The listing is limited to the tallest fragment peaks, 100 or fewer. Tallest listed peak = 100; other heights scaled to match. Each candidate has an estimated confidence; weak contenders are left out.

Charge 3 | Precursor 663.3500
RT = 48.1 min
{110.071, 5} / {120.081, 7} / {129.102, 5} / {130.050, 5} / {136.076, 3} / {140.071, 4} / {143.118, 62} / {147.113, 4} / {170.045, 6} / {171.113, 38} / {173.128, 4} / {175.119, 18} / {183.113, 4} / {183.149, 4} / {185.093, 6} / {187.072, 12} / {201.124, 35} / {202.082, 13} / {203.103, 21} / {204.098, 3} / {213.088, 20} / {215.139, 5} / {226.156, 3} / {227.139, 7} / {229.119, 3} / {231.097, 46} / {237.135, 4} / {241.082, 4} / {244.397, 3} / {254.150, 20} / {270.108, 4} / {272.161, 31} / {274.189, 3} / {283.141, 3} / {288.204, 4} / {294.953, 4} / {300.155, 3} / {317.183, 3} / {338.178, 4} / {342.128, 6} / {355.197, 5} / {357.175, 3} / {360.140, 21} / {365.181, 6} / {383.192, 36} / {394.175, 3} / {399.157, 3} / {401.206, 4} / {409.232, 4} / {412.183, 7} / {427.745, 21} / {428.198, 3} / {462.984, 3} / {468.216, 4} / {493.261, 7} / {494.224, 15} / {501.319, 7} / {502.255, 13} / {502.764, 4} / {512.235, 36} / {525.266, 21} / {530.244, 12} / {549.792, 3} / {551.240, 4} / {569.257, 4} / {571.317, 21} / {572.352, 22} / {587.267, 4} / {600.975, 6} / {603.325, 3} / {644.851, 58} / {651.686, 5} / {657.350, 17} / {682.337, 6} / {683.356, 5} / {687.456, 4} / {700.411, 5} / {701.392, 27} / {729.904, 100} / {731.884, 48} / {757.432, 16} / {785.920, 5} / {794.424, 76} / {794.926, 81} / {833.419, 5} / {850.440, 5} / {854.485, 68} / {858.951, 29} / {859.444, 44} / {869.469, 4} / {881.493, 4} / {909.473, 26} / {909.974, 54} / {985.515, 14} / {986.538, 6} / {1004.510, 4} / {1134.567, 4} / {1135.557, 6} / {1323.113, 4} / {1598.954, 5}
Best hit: GLTEEGLFRMPGQANLVR [99%]
Theoretical neutral mass: 1987.0309 Da
Precursor error: -1.4 ppm
Source protein: Rho GTPase-activating protein 22 (ARHGAP22, Q7Z5H3)
Organism: Homo sapiens
Assignments: 729.904 y13++ | 794.926 y14++ isotope | 794.424 y14++ | 854.485 y8 | 143.118 a2 | 644.851 y11++ | 909.974 y16++ isotope | 231.097 internal-TE | 171.113 b2 | 383.192 b4-H2O | 512.235 b5-H2O | 272.161 b3 | 858.951 y15++ | 701.392 y12++ | 909.473 y16++ | 572.352 y5 | 203.103 internal-TE-CO | 360.140 internal-TEE | 427.745 y8++ | 571.317 y10++ | 254.150 b3-H2O | 213.088 internal-TE-H2O | 175.119 y1 | 657.350 precursor-H2O+++ | 757.432 y7 | 985.515 y9 | 187.072 internal-EG | 530.244 b5 | 501.319 y4 | 120.081 immonium F | 493.261 y9++ | 342.128 internal-TEE-H2O | 682.337 b7-H2O | 215.139 internal-LT | 785.920 y14-NH3++ | 700.411 y6 | 850.440 y15-NH3++ | 1134.567 b10 | 587.267 b6 | 569.257 b6-H2O | 401.206 b4 | 300.155 internal-EGL | 283.141 internal-PGQ | 274.189 y2

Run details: Derived from Homo sapiens. The digest was prepared with trypsin. Fragmented using HCD.